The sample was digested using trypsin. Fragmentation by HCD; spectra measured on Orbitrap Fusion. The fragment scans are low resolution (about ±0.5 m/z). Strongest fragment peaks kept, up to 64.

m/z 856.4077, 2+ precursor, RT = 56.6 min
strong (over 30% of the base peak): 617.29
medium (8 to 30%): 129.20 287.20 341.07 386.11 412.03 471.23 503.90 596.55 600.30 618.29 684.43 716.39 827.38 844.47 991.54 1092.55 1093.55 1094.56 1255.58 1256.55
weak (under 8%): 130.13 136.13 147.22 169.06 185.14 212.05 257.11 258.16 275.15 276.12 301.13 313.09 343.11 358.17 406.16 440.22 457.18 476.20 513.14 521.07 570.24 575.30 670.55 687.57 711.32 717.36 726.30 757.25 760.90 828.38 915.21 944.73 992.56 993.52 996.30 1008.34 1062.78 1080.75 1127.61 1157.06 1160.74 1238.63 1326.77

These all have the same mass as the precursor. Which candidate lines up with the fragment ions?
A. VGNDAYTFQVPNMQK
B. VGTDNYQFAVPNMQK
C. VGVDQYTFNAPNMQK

A

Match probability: 0.99
Fragment matches: y1+ +K at 147.22, y2+ +Q at 275.15, y3+ +M at 406.16, y5+ +PN at 617.29, y6+ +V at 716.39, y7+ +Q at 844.47, y8+ +F at 991.54, y9+ +T at 1092.55, y10+ +Y at 1255.58, y11+ +A at 1326.77, b4+ at 386.11, b5+ +A at 457.18, b9+ at 996.30, y2-H2O+ at 257.11, y5-NH3+ at 600.30, y7-NH3+ at 827.38, y10-NH3+ at 1238.63, b5-NH3+ at 440.22, a4+ at 358.17, a2+ or y1-H2O+ at 129.20, imm. Y at 136.13, y5+ iso1 at 618.29, y6+ iso1 at 717.36, y8+ iso1 at 992.56, y9+ iso1 at 1093.55, y10+ iso1 at 1256.55